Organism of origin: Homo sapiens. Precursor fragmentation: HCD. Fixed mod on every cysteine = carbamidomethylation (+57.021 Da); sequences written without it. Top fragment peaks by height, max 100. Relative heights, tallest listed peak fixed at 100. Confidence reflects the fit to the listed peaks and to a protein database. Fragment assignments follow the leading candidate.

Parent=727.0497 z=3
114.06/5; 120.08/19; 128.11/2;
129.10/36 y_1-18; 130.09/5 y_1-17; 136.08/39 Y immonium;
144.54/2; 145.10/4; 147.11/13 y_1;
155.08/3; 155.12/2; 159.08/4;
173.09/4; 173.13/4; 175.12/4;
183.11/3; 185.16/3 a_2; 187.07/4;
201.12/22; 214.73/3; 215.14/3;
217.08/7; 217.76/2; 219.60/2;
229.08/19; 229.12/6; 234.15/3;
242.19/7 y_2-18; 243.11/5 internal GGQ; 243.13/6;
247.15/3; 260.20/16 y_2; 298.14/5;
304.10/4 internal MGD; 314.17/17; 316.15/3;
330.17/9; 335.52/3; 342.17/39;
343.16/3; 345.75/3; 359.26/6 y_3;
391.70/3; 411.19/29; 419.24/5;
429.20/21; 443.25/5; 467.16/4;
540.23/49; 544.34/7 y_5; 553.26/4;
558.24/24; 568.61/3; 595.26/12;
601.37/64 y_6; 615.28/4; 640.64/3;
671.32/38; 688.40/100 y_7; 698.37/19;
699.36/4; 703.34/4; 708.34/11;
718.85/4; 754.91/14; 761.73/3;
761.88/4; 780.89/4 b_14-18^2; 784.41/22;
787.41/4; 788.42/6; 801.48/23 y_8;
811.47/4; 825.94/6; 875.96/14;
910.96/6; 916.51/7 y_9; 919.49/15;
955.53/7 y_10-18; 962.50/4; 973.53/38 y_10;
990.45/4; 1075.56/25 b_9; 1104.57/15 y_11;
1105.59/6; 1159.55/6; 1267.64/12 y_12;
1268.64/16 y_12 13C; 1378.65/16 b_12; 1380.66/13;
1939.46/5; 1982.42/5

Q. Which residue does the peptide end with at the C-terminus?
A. Lysine [K].

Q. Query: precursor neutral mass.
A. 2178.127 Da, found by subtracting 1.00728 from the m/z and multiplying the difference by 3.

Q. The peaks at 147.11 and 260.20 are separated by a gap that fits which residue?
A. The two peaks differ by 113.09; this matches leucine or isoleucine (L/I), residue mass 113.08.

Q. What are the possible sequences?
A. LVAHAYTRYMGDLSGGQVLK, 0.98

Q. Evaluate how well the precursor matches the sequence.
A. We calculate m/z 727.0491, so the error is +0.8 ppm.